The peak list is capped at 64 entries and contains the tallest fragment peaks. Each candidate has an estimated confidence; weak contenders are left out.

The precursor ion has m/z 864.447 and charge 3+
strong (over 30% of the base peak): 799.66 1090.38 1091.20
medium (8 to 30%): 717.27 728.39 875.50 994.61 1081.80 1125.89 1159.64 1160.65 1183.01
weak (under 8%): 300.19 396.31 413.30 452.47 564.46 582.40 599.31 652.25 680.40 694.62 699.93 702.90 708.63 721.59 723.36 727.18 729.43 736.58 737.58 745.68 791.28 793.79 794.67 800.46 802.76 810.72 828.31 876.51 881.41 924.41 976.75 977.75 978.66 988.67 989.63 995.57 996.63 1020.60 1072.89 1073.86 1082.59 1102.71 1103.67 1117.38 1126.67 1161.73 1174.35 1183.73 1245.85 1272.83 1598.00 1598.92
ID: LNNAPENKLPNNLGNIFEFSFAK, almost certain
Modifications: none | Chemical formula: C118H179N31O35 | Theoretical neutral mass: 2590.3180 Da | Explained intensity: 69% | Precursor neutral mass: 2590.319 Da | Order taken from the database: L1-N2, P5-K8, P10-N12, F19-K23
Marked peaks: y(19)++ 1090.38 | y(14)++ 799.66 | y(10)+ 1159.64 | y(19)-NH3++ 1081.80 | y(7)+ 875.50 | b(9)+ 994.61 | y(10)+ isotope 1160.65 | y(21)++ 1183.01 | b(13)++ 717.27 | y(20)++ 1125.89 | y(6)+ 728.39 | y(9)+ 1102.71 | b(9)+ isotope 995.57 | y(8)+ 988.67 | y(7)+ isotope 876.51 | b(4)+ 413.30 | y(5)-NH3+ 582.40 | y(5)+ 599.31 | b(14)++ 745.68 | y(14)+ 1598.00 | y(11)+ 1272.83 | y(8)+ isotope 989.63 | y(14)+ isotope 1598.92 | y(5)++ 300.19 | b(8)+ 881.41 | b(4)-NH3+ 396.31 | y(6)+ isotope 729.43 | y(9)+ isotope 1103.67

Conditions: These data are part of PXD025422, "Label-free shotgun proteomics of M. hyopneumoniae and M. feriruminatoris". Species listed for the study: Mesomycoplasma hyopneumoniae 232 and Mycoplasma feriruminatoris. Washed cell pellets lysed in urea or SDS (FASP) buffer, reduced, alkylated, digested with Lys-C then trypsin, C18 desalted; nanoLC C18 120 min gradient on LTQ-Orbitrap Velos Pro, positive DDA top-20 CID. Recorded for this sample: strain: 232; material: cells; medium: Hayflick medium without glucose with 0.5% sodium pyruvate; time: 48 h growth. Proteins were subjected to digestion with trypsin. Tandem mass spectra were obtained on LTQ Orbitrap Velos by means of CID fragmentation. Fragment tolerance: 0.5 m/z.